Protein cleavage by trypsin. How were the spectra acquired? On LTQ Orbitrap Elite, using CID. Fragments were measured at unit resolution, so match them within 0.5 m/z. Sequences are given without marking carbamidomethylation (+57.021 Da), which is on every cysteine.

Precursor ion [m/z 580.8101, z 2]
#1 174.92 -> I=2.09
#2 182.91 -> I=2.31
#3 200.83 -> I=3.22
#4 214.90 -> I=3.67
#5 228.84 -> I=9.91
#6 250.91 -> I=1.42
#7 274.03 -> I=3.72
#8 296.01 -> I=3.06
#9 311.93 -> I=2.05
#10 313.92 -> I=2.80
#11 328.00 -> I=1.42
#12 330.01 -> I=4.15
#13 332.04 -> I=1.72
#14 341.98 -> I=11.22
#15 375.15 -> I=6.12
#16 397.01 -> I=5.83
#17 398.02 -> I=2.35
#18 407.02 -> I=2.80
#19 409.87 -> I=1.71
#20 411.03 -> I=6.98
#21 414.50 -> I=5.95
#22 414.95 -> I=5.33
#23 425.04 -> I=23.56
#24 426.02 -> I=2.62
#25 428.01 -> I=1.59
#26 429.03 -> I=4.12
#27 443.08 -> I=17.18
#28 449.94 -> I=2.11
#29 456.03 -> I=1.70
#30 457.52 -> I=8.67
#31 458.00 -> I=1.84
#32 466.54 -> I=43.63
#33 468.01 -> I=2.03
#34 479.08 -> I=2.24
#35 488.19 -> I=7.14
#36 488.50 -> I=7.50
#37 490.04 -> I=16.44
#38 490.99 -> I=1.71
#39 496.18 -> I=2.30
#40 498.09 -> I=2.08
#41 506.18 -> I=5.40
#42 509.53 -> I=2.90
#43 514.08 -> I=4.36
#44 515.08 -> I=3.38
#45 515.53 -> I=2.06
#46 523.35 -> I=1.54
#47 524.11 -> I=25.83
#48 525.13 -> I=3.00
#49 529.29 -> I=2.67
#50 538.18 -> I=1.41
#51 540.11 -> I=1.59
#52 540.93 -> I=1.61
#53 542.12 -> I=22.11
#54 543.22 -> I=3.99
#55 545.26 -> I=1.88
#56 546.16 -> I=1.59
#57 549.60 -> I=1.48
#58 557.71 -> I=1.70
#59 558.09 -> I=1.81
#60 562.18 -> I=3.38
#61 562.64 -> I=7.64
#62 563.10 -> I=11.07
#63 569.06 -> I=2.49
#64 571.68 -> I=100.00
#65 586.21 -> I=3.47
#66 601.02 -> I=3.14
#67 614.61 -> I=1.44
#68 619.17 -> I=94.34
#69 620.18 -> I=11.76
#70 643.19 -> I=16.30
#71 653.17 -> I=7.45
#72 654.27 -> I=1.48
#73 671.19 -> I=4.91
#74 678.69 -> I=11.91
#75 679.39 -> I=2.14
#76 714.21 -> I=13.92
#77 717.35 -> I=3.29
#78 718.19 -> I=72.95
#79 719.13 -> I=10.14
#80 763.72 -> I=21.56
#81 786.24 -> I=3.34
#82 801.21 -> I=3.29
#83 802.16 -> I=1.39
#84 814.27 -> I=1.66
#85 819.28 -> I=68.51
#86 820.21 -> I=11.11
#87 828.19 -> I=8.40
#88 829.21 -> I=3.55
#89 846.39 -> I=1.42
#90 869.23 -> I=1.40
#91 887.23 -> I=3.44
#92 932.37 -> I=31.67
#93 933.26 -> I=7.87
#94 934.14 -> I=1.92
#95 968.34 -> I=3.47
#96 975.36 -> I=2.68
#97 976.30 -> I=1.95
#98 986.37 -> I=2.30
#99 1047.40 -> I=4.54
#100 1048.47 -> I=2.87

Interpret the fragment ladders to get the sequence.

The 2+ precursor ion, m/z 580.8101, has neutral mass 1159.606 Da.

y ions, from the C-terminus, starting at water plus a proton (19.018):
y1 174.92: +155.90 = R
y2 274.03: +99.11 = V
y3 375.15: +101.12 = T
y4 490.04: +114.89 = D
y5 619.17: +129.13 = E
y6 718.19: +99.02 = V
y7 819.28: +101.09 = T
y8 932.37: +113.09 = L/I
y9 1047.40: +115.03 = D
Delta mass, final y ion to intact peptide (MH+): 113.21 = L/I

b series read N-terminus first; origin at a proton (1.007):
b2 228.84: +227.83 = a gap that could be D + L/I, or E + V, or M + P, or N + N
b3 341.98: +113.14 = L/I
b4 443.08: +101.10 = T
b5 542.12: +99.04 = V
b6 671.19: +129.07 = E
b7 786.24: +115.05 = D
b8 887.23: +100.99 = T
b9 986.37: +99.14 = V
End of the b ladder to MH+ - H2O: 156.23 = R

Match = LDLTVEDTVR, mass (calc.) = 1159.608 Da. Note that the steps do not separate L from I.

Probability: 0.99
Peaks accounted for: 571.68 parent-H2O(2+) | 619.17 y5 | 718.19 y6 | 819.28 y7 | 466.54 y8(2+) | 932.37 y8 | 524.11 b5-H2O or y9(2+) | 425.04 b4-H2O | 542.12 b5 | 443.08 b4 | 490.04 y4 | 643.19 a6 | 620.18 y5 13C | 341.98 b3 | 820.21 y7 13C | 719.13 y6 13C | 228.84 b2 | 933.26 y8 13C | 653.17 b6-H2O | 375.15 y3 | 671.19 b6 | 1047.40 y9 | 543.22 b5 13C | 274.03 y2 | 968.34 b9-H2O | 887.23 b8 | 786.24 b7 | 801.21 y7-H2O | 1048.47 y9 13C | 426.02 b4-H2O 13C | 986.37 b9 | 174.92 y1 | 490.99 y4 13C | 654.27 b6-H2O 13C | 802.16 y7-H2O 13C